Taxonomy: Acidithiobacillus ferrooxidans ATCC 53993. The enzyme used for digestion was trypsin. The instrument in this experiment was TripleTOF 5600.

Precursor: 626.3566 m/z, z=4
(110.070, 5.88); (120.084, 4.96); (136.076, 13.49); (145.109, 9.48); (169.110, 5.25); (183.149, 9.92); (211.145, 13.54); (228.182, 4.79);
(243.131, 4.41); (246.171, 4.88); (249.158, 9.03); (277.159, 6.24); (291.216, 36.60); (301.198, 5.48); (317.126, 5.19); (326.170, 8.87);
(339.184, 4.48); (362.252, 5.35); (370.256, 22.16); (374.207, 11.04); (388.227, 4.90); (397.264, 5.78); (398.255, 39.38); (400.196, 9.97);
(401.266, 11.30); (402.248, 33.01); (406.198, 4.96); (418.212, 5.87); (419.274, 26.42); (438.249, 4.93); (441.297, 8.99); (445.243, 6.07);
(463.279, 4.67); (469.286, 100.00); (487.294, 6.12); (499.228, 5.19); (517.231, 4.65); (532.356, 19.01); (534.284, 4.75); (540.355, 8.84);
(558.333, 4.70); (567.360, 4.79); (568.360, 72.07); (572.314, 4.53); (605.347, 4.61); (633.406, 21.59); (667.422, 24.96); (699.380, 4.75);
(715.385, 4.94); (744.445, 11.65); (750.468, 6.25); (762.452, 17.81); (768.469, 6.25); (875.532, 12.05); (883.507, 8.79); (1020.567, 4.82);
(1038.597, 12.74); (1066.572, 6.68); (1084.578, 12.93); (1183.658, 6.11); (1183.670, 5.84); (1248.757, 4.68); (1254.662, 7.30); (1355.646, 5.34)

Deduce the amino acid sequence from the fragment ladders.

Neutral mass 2501.397 Da (precursor m/z 626.3566, 4+).

y series, C-terminal residue first, counted from water plus a proton (19.018):
y1 291.216: +272.198 = K(+144.10)
y2 419.274: +128.058 = Q
y3 532.356: +113.082 = L/I
y4 633.406: +101.050 = T
y5 762.452: +129.046 = E
y6 875.532: +113.080 = L/I
y7 1038.597: +163.065 = Y
Between the last y ion and the whole peptide (MH+): 1463.81 = residues left unassigned

Reading the b ions from the N-terminus, with a proton (1.007) as the start:
b? 398.255: +397.248 = a gap that fits P + R, after taking off the terminal +144.10 (order open)
b? 469.286: +71.031 = A
b? 568.360: +99.074 = V
b? 667.422: +99.062 = V
b? 768.469: +101.047 = T
b? 883.507: +115.038 = D
b? 1084.578: +201.071 = a gap that fits N + S (order open)
b? 1183.658: +99.080 = V

From b 1183.658, y 1038.597 and the neutral mass: 281.16 = residues left unassigned

So far the sequence reads [397.248]AVVTD[201.071]V[281.16]YLETLQK[iTRAQ4plex], with masses in place of the unread parts. Leu and Ile weigh the same, so both are written L.

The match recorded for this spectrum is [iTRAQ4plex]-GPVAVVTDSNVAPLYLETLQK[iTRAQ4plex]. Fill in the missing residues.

[iTRAQ4plex]-GPV weighs 397.245, for the gap of 397.248.
SN weighs 201.075, for the gap of 201.071.
APL weighs 281.174, for the gap of 281.16.
Whole peptide: calculated 2501.398 Da, measured 2501.397.

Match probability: 99%
Peak identities:
imm Y: 136.076
whole tag: 145.109
internal PL-CO: 183.149
internal PL: 211.145
y1: 291.216
a3: 370.256
internal PLY: 374.207
b3: 398.255
y2-H2O: 401.266
y2-NH3: 402.248
internal YLE: 406.198
y2: 419.274
a4: 441.297
internal APLY: 445.243
b4: 469.286
internal PLYL: 487.294
y3: 532.356
b5: 568.360
y4: 633.406
b6: 667.422
y5-H2O: 744.445
b7-H2O: 750.468
y5: 762.452
b7: 768.469
y6: 875.532
b8: 883.507
y7-H2O: 1020.567
y7: 1038.597
b10-H2O: 1066.572
b10: 1084.578
b11: 1183.658
y9: 1248.757
b12: 1254.662